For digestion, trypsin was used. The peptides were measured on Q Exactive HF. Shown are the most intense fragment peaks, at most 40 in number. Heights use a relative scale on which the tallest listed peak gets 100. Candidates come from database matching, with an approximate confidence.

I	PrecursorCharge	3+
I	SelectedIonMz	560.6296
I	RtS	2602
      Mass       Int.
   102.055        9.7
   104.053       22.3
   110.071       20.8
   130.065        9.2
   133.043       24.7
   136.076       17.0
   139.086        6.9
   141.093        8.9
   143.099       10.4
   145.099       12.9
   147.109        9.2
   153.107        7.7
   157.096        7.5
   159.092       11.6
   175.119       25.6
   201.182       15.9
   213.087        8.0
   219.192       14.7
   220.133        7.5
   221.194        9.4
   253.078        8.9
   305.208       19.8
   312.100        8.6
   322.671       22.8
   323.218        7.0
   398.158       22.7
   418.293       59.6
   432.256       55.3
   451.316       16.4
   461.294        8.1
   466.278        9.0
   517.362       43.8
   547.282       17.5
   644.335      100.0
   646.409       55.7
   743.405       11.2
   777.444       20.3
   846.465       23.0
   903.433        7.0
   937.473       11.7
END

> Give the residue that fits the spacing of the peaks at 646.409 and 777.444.
A difference of 131.035 is observed; it matches methionine (M), residue mass 131.040.

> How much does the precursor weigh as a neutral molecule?
From (m/z − 1.00728) × 3 we get 1678.867 Da.

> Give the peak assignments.
E immonium (102.055); M immonium (104.053); C(cam) immonium (133.043); y1 (175.119); int(PD) (213.087); y6^2 (322.671); b1 (418.293); y4 (432.256); b2 (517.362); y5 (547.282); y6 (644.335); b3 (646.409); y7 (743.405); b4 (777.444); y8 (903.433); b5 (937.473)

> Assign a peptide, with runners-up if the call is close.
(itraq8)-LVEMC(cam)VPDASVR, confident, 99%

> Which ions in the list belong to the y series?
y1, y4, y5, y6, y7 and y8.

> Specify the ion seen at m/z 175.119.
m/z: 175.119 | Ion: y1 | Description: the last residue (R), charge 1+

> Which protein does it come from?
Putative proliferation-associated protein 2G4 (C7M84_017621, A0A3R7QDZ5), residues 32 to 43 (shared; other genes: 1).

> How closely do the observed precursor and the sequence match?
The theoretical value, m/z 560.6302, yields a relative error of -1.2 ppm.